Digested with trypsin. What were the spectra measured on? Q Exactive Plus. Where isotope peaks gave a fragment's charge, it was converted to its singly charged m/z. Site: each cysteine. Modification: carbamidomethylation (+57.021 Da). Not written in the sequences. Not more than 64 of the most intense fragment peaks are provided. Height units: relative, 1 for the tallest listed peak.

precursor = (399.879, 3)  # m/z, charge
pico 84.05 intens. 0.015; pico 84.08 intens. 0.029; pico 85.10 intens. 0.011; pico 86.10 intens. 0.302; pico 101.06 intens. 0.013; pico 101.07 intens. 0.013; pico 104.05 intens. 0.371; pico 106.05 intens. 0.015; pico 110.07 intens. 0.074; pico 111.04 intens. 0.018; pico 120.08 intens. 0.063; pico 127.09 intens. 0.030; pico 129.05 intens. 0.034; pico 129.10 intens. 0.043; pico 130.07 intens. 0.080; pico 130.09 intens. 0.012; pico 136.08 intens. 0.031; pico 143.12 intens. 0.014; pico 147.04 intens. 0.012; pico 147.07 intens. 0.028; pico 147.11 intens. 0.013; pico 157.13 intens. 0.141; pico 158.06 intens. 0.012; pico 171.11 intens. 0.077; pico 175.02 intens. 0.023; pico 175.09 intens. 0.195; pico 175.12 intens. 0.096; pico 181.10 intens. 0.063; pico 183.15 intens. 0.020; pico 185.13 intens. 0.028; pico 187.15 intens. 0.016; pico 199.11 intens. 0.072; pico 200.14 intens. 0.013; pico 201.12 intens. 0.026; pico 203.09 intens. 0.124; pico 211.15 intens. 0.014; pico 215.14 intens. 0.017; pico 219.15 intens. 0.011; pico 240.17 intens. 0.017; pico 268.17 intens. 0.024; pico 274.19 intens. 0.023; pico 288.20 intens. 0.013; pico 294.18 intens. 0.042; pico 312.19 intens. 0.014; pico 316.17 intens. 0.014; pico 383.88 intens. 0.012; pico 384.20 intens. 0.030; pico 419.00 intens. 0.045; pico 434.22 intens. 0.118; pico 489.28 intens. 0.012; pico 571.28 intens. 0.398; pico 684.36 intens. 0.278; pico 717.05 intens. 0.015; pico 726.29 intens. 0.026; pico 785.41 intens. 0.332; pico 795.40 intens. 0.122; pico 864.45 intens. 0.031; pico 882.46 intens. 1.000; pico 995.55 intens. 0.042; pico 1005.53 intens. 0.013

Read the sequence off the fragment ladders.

The 3+ precursor ion, m/z 399.879, has neutral mass 1196.615 Da.

y ions, from the C-terminus, starting at water plus a proton (19.018):
y1 175.12: +156.10 = R
y2 274.19: +99.07 = V
y3 434.22: +160.03 = C(+57.02)
y4 571.28: +137.06 = H
y5 684.36: +113.08 = L/I
y6 785.41: +101.05 = T
y7 882.46: +97.05 = P
y8 995.55: +113.09 = L/I
Final y -> MH+: 202.07 = possibly A + M, or D + S

Starting from a proton (1.007), the b series reads from the N-terminus:
b2 203.09: +202.08 = possibly A + M, or T + T
b3 316.17: +113.08 = L/I

That gives [202.08 Da]LPTLHCVR; these steps do not settle the rest. L stands for leucine or isoleucine, which have the same mass.

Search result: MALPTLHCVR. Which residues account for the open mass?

202.08 = MA (calculated 202.078)
The whole peptide comes to 1196.616 Da, against 1196.615 measured.

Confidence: 0.99
Peak annotations:
- 86.10: immonium L/I
- 104.05: immonium M
- 110.07: immonium H
- 157.13: AL-CO internal
- 171.11: PT-CO internal
- 175.09: a2
- 175.12: y1
- 181.10: PT-H2O internal
- 183.15: LP-CO internal
- 185.13: AL internal
- 187.15: TL-CO internal
- 199.11: PT internal
- 203.09: b2
- 211.15: LP internal
- 215.14: TL internal
- 274.19: y2
- 294.18: LPT-H2O internal
- 312.19: LPT internal
- 316.17: b3
- 384.20: y6-H2O++
- 434.22: y3
- 571.28: y4
- 684.36: y5
- 785.41: y6
- 864.45: y7-H2O
- 882.46: y7
- 995.55: y8